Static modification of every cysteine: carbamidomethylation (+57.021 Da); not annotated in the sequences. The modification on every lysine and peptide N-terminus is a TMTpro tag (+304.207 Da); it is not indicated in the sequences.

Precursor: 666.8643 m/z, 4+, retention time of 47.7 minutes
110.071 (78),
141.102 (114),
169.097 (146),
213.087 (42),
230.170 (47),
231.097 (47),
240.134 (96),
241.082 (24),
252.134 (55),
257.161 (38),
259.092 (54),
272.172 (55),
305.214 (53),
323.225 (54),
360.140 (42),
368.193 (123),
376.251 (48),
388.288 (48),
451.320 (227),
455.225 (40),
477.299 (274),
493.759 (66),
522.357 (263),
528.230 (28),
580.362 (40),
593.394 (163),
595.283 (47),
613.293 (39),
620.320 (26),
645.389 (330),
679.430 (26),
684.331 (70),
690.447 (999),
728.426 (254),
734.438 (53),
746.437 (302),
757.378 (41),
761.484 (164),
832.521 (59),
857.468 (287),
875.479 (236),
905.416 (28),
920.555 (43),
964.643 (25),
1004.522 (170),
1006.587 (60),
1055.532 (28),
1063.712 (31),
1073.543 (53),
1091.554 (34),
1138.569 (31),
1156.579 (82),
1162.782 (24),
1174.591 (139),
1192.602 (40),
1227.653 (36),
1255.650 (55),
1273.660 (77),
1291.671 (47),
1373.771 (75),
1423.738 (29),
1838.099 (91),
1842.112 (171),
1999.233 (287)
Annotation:
mz,ion
451.320,y1
522.357,y2
593.394,y3
690.447,y4
761.484,y5
832.521,y6
1006.587,y8
1373.771,y12
376.251,b1
477.299,b2
645.389,b4
746.437,b5
875.479,b6
1004.522,b7
1091.554,b8
1192.602,b9
1291.671,b10
728.426,b5-H2O
857.468,b6-H2O
1073.543,b8-H2O
1174.591,b9-H2O
1273.660,b10-H2O
141.102,PA-CO internal
169.097,PA internal
213.087,TE-H2O internal
231.097,TE internal
240.134,PAA internal
241.082,EE-H2O internal
259.092,EE internal
360.140,TEE internal
368.193,PAAQ internal
455.225,PAAQS internal
528.230,PATEE internal
305.214,whole tag
Proposed peptides:
1) ATPATEESTVPAAQSSAAPAAK, probability 99%
PTMs: only the fixed ones
Chemical formula: C102[13C]14H192N26[15N]4O40
Mass error: +0.7 ppm
Matched intensity: 75%
Protein: CaM kinase-like vesicle-associated protein (Camkv, Q63092)
Location: 437-458
Organism: Rattus norvegicus
Residues whose order the peaks leave open: P3-A4, P11-Q14

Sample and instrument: The sample was taken from Rattus norvegicus. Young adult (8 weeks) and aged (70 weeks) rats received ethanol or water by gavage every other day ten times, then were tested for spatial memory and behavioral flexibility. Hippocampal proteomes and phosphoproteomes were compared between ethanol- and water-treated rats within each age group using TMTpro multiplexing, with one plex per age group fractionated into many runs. Digestion was done with trypsin. The mass spectrometer used for acquisition was Q Exactive HF.